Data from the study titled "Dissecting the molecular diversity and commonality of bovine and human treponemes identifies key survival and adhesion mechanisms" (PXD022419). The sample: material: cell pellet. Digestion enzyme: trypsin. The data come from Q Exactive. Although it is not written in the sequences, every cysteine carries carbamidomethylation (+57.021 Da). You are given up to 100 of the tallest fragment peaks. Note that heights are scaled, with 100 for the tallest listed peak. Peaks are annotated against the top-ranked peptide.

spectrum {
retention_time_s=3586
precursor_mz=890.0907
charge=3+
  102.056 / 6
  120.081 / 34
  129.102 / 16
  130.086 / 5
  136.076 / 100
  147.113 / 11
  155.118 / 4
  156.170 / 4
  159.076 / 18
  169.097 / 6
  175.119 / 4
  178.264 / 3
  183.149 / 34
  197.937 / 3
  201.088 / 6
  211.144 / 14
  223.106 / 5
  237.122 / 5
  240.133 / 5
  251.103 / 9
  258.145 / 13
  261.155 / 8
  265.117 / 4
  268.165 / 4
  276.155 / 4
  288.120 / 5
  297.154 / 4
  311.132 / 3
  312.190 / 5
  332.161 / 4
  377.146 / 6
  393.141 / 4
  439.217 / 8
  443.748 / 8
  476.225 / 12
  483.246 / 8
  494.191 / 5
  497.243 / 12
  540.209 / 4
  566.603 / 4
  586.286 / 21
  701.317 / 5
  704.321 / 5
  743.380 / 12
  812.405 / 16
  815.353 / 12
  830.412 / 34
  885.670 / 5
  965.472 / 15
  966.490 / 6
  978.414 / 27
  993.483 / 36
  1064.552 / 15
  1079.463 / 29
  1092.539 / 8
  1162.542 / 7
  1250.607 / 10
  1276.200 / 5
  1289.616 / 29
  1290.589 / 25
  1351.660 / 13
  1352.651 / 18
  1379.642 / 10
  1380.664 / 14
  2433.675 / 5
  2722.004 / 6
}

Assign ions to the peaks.
102.06  imm. E
120.08  imm. F
129.10  y1-H2O
130.09  y1-NH3
136.08  imm. Y
147.11  y1
159.08  int(SA)
169.10  int(PA)
183.15  int(PL-CO)
201.09  int(AE)
211.14  int(PL)
223.11  int(SY-CO)
237.12  int(TY-CO)
251.10  int(SY)
258.15  y2-H2O
265.12  int(TY)
268.17  int(PAV)
276.16  y2
288.12  int(SAE)
312.19  int(PLT)
377.15  int(NDF)
393.14  int(YND)
439.22  y3
476.23  b4
497.24  b9 2+
540.21  int(YNDF)
586.29  y4
701.32  y5
704.32  int(PLTYND)
743.38  b7
812.41  b8-H2O
815.35  y6
830.41  b8
978.41  y7
993.48  b9
1064.55  a10
1079.46  y8
1092.54  b10
1162.54  b11-NH3
1250.61  b12
1289.62  y10
1351.66  a13
1379.64  b13

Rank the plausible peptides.
FGDRPAVSYVSAEPLTYNDFYEK (confidence 0.99)

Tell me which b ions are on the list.
b4, b7, b8, b9, b10, b12 and b13.